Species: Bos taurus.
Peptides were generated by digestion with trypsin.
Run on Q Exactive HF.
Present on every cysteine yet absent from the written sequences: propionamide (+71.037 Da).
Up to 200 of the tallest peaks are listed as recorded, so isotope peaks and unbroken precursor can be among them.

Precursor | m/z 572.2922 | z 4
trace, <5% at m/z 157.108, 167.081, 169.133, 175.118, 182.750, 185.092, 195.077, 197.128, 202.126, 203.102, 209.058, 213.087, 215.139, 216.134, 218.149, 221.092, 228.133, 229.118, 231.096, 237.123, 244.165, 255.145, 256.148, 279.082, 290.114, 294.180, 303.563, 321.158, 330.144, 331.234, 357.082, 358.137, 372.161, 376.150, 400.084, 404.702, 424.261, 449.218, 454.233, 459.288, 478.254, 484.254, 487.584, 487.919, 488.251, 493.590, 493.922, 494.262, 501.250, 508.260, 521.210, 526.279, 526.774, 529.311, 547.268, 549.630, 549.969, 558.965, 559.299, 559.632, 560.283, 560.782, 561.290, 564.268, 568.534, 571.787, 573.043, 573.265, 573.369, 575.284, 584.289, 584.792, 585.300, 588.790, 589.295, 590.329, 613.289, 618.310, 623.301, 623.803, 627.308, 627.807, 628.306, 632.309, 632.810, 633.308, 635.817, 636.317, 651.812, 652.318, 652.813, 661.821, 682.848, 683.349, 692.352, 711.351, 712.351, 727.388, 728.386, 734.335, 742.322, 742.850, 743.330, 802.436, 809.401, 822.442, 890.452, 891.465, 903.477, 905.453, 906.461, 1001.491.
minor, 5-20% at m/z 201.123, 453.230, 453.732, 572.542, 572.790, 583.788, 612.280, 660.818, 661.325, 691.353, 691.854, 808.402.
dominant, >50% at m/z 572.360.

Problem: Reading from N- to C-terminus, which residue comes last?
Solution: Lysine, written K.

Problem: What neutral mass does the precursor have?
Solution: The m/z less the proton mass (1.00728), all multiplied by 4, is 2285.140 Da.

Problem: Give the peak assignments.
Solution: 175.12 b3-H2O++, 294.18 int. PPV, 321.16 y2+, 404.70 y7++, 424.26 b4+, 449.22 y4+, 453.23 y8++, 453.73 y8++ M+1, 454.23 y8++ M+2, 488.25 int. PVYGA, 493.59 b13+++, 493.92 b13+++ M+1, 526.28 b9++, 558.97 b15+++, 559.30 b15+++ M+1, 559.63 b15+++ M+2, 575.28 b10-NH3++, 583.79 b10++, 584.29 b10++ M+1, 584.79 b10++ M+2, 585.30 int. PPVYGA, 612.28 y5+, 613.29 y5+ M+1, 618.31 y11++, 627.31 b11++, 627.81 b11++ M+1, 628.31 b11++ M+2, 682.85 b12-NH3++, 683.35 b12-NH3++ M+1, 691.35 b12++, 691.85 b12++ M+1, 692.35 b12++ M+2, 711.35 y6+, 712.35 y6+ M+1, 808.40 y7+, 809.40 y7+ M+1, 822.44 b7-NH3+, 905.45 y8+, 906.46 y8+ M+1

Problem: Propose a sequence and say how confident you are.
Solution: RPLGQMRPDDSKPPVYGACK [0.99]
Apparently also in the isolation window: ETYGSGTQYHMQLAK [z=3] - 218.15 y2+, 231.10 b2+, 331.23 y3+, 459.29 y4+, 590.33 y5+, 727.39 y6+, 890.45 y7+